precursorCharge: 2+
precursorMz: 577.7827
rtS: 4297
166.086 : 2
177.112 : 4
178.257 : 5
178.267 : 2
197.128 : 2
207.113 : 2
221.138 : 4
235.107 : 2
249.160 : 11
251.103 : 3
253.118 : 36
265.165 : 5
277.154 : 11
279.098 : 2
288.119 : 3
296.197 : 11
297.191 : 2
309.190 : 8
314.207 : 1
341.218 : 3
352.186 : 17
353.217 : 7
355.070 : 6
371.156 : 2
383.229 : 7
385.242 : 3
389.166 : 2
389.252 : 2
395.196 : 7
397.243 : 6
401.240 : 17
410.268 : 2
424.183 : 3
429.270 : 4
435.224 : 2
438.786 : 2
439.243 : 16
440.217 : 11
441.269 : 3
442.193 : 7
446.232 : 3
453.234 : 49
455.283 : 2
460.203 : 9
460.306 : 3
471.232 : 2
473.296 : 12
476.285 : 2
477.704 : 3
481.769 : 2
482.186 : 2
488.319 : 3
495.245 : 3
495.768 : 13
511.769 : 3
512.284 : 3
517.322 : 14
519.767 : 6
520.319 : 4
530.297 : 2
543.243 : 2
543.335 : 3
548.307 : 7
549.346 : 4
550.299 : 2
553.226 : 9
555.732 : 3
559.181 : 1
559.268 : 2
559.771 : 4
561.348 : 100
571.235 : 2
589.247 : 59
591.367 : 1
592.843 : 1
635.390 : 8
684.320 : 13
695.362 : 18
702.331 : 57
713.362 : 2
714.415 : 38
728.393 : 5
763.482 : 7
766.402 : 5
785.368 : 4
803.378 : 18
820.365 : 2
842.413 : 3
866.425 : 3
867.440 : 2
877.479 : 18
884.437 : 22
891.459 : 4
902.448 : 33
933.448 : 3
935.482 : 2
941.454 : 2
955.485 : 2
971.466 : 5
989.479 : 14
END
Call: SEATAELTVSF (almost certain)
Calculated monoisotopic mass: 1153.5503 Da
Explained intensity: 48%
Cleavages seen: 8 of 10
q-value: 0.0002
Source protein: Platelet glycoprotein VI (GP6, Q9HCN6)
Location: 224-234
Taxon: Homo sapiens
Residues whose order the peaks leave open: S1-A3
Peaks accounted for: 166.086 y1, 235.107 y2-18, 253.118 y2, 288.119 b3, 296.197 internal-LTV-18, 314.207 internal-LTV, 352.186 y3, 371.156 b4-18, 389.166 b4, 401.240 internal-LTVS, 435.224 y4-18, 442.193 b5-18, 453.234 y4, 460.203 b5, 548.307 y5-18, 571.235 b6-18, 589.247 b6, 684.320 b7-18, 695.362 y6, 702.331 b7, 766.402 y7, 785.368 b8-18, 803.378 b8, 867.440 y8, 884.437 b9-18, 902.448 b9, 971.466 b10-18, 989.479 b10

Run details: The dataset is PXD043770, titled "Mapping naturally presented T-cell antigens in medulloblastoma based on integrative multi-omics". The sample was taken from Homo sapiens. No protease was added before measurement. Data were collected with CID fragmentation on Orbitrap Fusion Lumos.